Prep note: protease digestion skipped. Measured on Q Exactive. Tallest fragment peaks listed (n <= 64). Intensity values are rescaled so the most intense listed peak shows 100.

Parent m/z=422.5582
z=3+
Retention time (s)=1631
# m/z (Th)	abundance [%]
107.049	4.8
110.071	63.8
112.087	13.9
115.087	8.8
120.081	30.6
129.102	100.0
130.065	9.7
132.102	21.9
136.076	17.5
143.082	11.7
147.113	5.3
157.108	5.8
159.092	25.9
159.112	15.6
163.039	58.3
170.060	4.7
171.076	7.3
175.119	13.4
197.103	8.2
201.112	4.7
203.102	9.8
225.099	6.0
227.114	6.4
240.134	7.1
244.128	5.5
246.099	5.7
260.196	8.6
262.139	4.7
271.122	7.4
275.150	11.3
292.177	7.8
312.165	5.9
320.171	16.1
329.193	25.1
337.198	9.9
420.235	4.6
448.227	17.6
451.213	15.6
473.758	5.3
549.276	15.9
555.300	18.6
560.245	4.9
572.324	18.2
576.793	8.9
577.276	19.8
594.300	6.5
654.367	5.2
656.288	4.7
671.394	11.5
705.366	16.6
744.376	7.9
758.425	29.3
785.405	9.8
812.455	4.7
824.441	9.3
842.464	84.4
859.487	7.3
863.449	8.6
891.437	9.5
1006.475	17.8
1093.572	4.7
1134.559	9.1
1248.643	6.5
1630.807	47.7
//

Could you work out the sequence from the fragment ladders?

Taking the precursor at m/z 422.5582 with its charge of 3+, we get a neutral mass of 1264.653 Da.

b ladder as read from the N-terminus, with a proton (1.007) as the base:
b2 320.171: +319.164 = possibly R + Y (order not shown)
b3 448.227: +128.056 = Q
b4 577.276: +129.049 = E
b5 705.366: +128.090 = K
b6 891.437: +186.071 = W
b7 1006.475: +115.038 = D
b8 1134.559: +128.084 = K
Subtracting water and the last b ion from MH+: 113.09 = L/I

Result: [319.164]QEKWDKL, incomplete where a mass is shown. Read L as L or I.

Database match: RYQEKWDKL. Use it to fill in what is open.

Gap 319.164 -> RY (319.164)
Calculated mass 1264.656 Da; observed 1264.653 Da.

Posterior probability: 99%
Explained peaks: {"112.09": "immonium R-NH3", "132.10": "y(1)", "136.08": "immonium Y", "159.09": "immonium W", "260.20": "y(2)", "292.18": "a(2)", "320.17": "b(2)", "420.24": "a(3)", "448.23": "b(3)", "473.76": "y(7)++", "549.28": "a(4)", "560.25": "b(4)-NH3", "577.28": "b(4)", "671.39": "y(5)-H2O", "705.37": "b(5)", "863.45": "a(6)", "891.44": "b(6)", "1006.48": "b(7)", "1134.56": "b(8)"}